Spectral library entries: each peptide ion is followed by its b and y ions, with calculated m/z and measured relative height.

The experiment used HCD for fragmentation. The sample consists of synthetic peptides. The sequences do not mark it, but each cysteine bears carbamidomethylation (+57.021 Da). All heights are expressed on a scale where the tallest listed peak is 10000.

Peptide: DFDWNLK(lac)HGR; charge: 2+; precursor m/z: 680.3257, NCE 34
  175.12 | 4211 y(1)
  232.14 | 4712 y(2)
  263.10 | 3691 b(2)
  341.70 | 383 y(5)^2
  369.20 | 6846 y(3)
  378.13 | 3850 b(3)
  398.72 | 748 y(6)^2
  491.76 | 2094 y(7)^2
  549.28 | 1674 y(8)^2
  564.21 | 952 b(4)
  569.32 | 6909 y(4)
  622.81 | 717 y(9)^2
  678.25 | 901 b(5)
  682.40 | 5537 y(5)
  791.34 | 909 b(6)
  796.44 | 10000 y(6)
  982.52 | 4673 y(7)
  1097.55 | 5200 y(8)

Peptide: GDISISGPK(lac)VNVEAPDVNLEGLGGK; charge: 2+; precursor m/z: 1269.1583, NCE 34
  147.11 | 650 y(1)
  173.06 | 424 b(2)
  204.13 | 1168 y(2)
  261.16 | 2705 y(3)
  286.14 | 1086 b(3)
  373.17 | 3025 b(4)
  374.24 | 544 y(4)
  431.26 | 4868 y(5)
  560.30 | 2690 y(6)
  673.39 | 1724 y(7)
  787.43 | 3550 y(8)
  886.50 | 2277 y(9)
  1001.53 | 568 y(10)
  1098.58 | 10000 y(11)
  1169.62 | 4861 y(12)
  1298.66 | 4043 y(13)
  1397.73 | 1279 y(14)
  1511.77 | 3911 y(15)
  1610.84 | 762 y(16)

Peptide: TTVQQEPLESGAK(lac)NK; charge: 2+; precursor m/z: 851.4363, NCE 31
  147.11 | 878 y(1)
  203.10 | 2063 b(2)
  261.16 | 888 y(2)
  302.17 | 1785 b(3)
  430.23 | 1064 b(4)
  461.27 | 867 y(3)
  508.27 | 1036 y(9)^2
  532.31 | 497 y(4)
  558.29 | 476 b(5)
  589.33 | 1361 y(5)
  676.36 | 3328 y(6)
  687.33 | 1425 b(6)
  700.85 | 127 y(12)^2
  721.36 | 43 b(13)^2
  784.38 | 96 b(7)
  805.41 | 1226 y(7)
  897.47 | 333 b(8)
  918.49 | 376 y(8)
  1015.54 | 10000 y(9)
  1113.54 | 21 b(10)
  1144.58 | 2091 y(10)
  1170.56 | 20 b(11)
  1241.60 | 40 b(12)
  1272.64 | 1174 y(11)
  1400.70 | 389 y(12)

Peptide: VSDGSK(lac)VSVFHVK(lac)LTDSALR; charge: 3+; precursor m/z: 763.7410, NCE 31
  175.12 | 10000 y(1)
  187.11 | 3115 b(2)
  288.20 | 2598 y(2)
  302.13 | 351 b(3)
  359.16 | 1625 b(4)
  359.24 | 1085 y(3)
  373.19 | 549 b(7)^2
  446.19 | 891 b(5)
  446.27 | 1827 y(4)
  561.30 | 1367 y(5)
  606.34 | 1002 y(10)^2
  646.30 | 2400 b(6)
  662.35 | 1814 y(6)
  679.88 | 2114 y(11)^2
  729.41 | 1951 y(12)^2
  772.93 | 5308 y(13)^2
  775.43 | 1130 y(7)
  814.44 | 498 b(14)^2
  822.46 | 7568 y(14)^2
  922.52 | 2416 y(15)^2
  931.47 | 54 b(9)
  966.03 | 224 y(16)^2
  975.55 | 2717 y(8)
  994.54 | 61 y(17)^2
  1001.51 | 542 b(18)^2
  1052.06 | 1472 y(18)^2
  1074.62 | 1724 y(9)
  1211.67 | 1678 y(10)
  1314.67 | 501 b(12)
  1358.74 | 640 y(11)
  1544.84 | 1376 y(13)
  1643.91 | 115 y(14)

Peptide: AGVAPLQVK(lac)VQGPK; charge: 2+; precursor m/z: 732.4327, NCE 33
  129.07 | 118 b(2)
  147.11 | 270 y(1)
  228.13 | 6343 b(3)
  244.17 | 474 y(2)
  299.17 | 1191 b(4)
  301.19 | 1362 y(3)
  396.22 | 242 b(5)
  429.25 | 1292 y(4)
  478.28 | 303 y(8)^2
  509.31 | 347 b(6)
  528.31 | 1512 y(5)
  534.82 | 285 y(9)^2
  583.35 | 3726 y(10)^2
  610.85 | 58 b(12)^2
  618.87 | 1268 y(11)^2
  637.37 | 145 b(7)
  728.43 | 2930 y(6)
  736.44 | 108 b(8)
  827.50 | 3435 y(7)
  936.55 | 143 b(9)
  955.56 | 4143 y(8)
  1068.64 | 1917 y(9)
  1165.69 | 10000 y(10)
  1236.73 | 1002 y(11)

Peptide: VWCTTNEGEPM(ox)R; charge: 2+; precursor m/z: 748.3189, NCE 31
  175.12 | 2639 y(1)
  286.15 | 10000 b(2)
  322.15 | 60 y(2)
  419.21 | 5483 y(3)
  446.19 | 75 b(3)
  548.25 | 717 y(4)
  605.27 | 3511 y(5)
  734.31 | 1945 y(6)
  848.36 | 1903 y(7)
  948.39 | 397 b(8)
  949.40 | 2886 y(8)
  1050.45 | 4587 y(9)

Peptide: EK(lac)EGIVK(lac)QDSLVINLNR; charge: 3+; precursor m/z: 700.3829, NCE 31
  175.12 | 10000 y(1)
  289.16 | 1389 y(2)
  330.17 | 823 b(2)
  402.25 | 663 y(3)
  459.21 | 842 b(3)
  464.75 | 230 b(7)^2
  516.29 | 3743 y(4)
  629.37 | 6802 y(5)
  629.81 | 119 b(10)^2
  686.38 | 120 y(11)^2
  728.38 | 1744 b(6)
  728.44 | 4226 y(6)
  792.43 | 73 b(13)^2
  841.53 | 1477 y(7)
  885.49 | 273 y(15)^2
  928.56 | 2590 y(8)
  985.55 | 450 y(16)^2
  1043.58 | 1765 y(9)
  1056.56 | 372 b(8)
  1171.64 | 1014 y(10)
  1258.62 | 80 b(10)

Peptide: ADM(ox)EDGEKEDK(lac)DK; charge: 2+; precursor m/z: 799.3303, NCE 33
  147.11 | 5205 y(1)
  262.14 | 6440 y(2)
  462.26 | 10000 y(3)
  577.28 | 5024 y(4)
  635.20 | 2024 b(6)

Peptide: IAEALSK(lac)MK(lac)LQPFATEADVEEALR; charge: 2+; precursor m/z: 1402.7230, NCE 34
  175.12 | 2551 y(1)
  314.17 | 867 b(3)
  385.21 | 1390 b(4)
  488.28 | 1282 y(4)
  716.39 | 2961 y(6)
  1350.65 | 1271 y(12)
  1447.71 | 10000 y(13)
  1575.76 | 2256 y(14)
  1688.85 | 1630 y(15)
  1888.97 | 1097 y(16)

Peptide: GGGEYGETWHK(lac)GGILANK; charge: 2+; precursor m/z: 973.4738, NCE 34
  147.11 | 7627 y(1)
  261.16 | 10000 y(2)
  301.11 | 5703 b(4)
  332.19 | 9502 y(3)
  445.28 | 6147 y(4)
  598.33 | 2277 y(10)^2
  615.38 | 2878 y(6)
  672.40 | 8062 y(7)
  872.52 | 6172 y(8)
  1009.58 | 8403 y(9)
  1074.43 | 3779 b(10)
  1274.54 | 6514 b(11)
  1388.59 | 3347 b(13)
  1482.77 | 3291 y(13)
  1501.67 | 4849 b(14)
  1614.75 | 3511 b(15)

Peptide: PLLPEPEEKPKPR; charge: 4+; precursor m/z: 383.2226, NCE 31
  175.12 | 4167 y(1)
  211.14 | 3831 b(2)
  249.16 | 370 y(4)^2
  272.17 | 1340 y(2)
  313.21 | 93 y(5)^2
  324.23 | 4111 b(3)
  327.52 | 3215 y(8)^3
  377.73 | 663 y(6)^2
  400.27 | 244 y(3)
  420.24 | 159 b(11)^3
  421.28 | 3821 b(4)
  442.25 | 529 y(7)^2
  478.28 | 27 y(12)^3
  490.78 | 10000 y(8)^2
  497.32 | 3992 y(4)
  550.32 | 460 b(5)
  603.83 | 370 y(10)^2
  625.41 | 770 y(5)
  754.46 | 687 y(6)
  883.50 | 83 y(7)

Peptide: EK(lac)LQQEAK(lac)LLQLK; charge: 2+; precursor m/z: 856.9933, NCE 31
  147.11 | 10000 y(1)
  260.20 | 4258 y(2)
  330.17 | 5859 b(2)
  388.26 | 4417 y(3)
  407.77 | 155 y(6)^2
  443.25 | 1604 b(3)
  450.23 | 273 b(7)^2
  501.34 | 3093 y(4)
  550.29 | 2028 b(8)^2
  614.42 | 3611 y(5)
  792.47 | 682 y(12)^2
  814.54 | 2196 y(6)
  885.58 | 4678 y(7)
  899.45 | 876 b(7)
  1014.62 | 3030 y(8)
  1099.56 | 151 b(8)
  1142.68 | 3689 y(9)
  1270.74 | 2839 y(10)
  1383.82 | 2607 y(11)

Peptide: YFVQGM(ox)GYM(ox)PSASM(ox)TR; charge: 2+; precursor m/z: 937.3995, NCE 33
  175.12 | 2355 y(1)
  311.14 | 7544 b(2)
  410.21 | 1470 b(3)
  510.23 | 1409 y(4)
  668.30 | 1127 y(6)
  732.80 | 671 y(13)^2
  765.36 | 10000 y(7)
  912.39 | 2488 y(8)
  1132.48 | 2052 y(10)